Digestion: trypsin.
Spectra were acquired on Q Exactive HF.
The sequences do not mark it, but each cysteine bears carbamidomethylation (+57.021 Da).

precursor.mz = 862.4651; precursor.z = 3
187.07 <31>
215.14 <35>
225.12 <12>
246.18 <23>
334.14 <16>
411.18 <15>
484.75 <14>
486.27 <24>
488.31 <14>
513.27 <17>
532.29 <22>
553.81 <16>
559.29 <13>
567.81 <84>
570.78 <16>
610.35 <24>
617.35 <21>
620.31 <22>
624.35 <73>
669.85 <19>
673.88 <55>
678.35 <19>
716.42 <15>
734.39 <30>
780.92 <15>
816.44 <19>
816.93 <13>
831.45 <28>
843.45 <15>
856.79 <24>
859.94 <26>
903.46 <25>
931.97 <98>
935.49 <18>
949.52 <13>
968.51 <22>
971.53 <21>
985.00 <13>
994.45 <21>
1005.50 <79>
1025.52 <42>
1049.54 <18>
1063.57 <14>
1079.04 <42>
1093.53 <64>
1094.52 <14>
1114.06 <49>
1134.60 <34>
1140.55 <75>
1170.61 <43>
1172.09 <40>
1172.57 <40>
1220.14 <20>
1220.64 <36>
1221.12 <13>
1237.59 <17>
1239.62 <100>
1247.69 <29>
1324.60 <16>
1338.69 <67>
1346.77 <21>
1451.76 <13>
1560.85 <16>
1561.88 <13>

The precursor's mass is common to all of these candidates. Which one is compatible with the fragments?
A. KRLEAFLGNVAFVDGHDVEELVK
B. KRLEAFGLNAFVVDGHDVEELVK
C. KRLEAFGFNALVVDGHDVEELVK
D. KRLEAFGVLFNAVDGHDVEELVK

The peptide is KRLEAFGFNALVVDGHDVEELVK (C). Matching b and y ions: 23 for A, 27 for B, 33 for C and 23 for D.

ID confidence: 99%
Peak identities: 246.18 is y(2) | 484.75 is y(8)^2+ | 488.31 is y(4) | 513.27 is y(9)^2+ | 532.29 is b(9)^2+ | 559.29 is b(10)-NH3^2+ | 567.81 is b(10)^2+ | 570.78 is y(10)^2+ | 617.35 is y(5) | 620.31 is y(11)^2+ | 624.35 is b(11)^2+ | 669.85 is y(12)^2+ | 673.88 is b(12)^2+ | 716.42 is y(6) | 780.92 is b(14)^2+ | 831.45 is y(7) | 856.79 is prec-NH3^3+ | 935.49 is b(17)^2+ | 949.52 is b(8) | 968.51 is y(8) | 985.00 is b(18)^2+ | 1025.52 is y(9) | 1049.54 is b(19)^2+ | 1063.57 is b(9) | 1114.06 is b(20)^2+ | 1134.60 is b(10) | 1140.55 is y(10) | 1170.61 is b(21)^2+ | 1220.14 is b(22)^2+ | 1220.64 is y(22)-NH3^2+ | 1239.62 is y(11) | 1247.69 is b(11) | 1338.69 is y(12) | 1346.77 is b(12) | 1451.76 is y(13) | 1560.85 is b(14)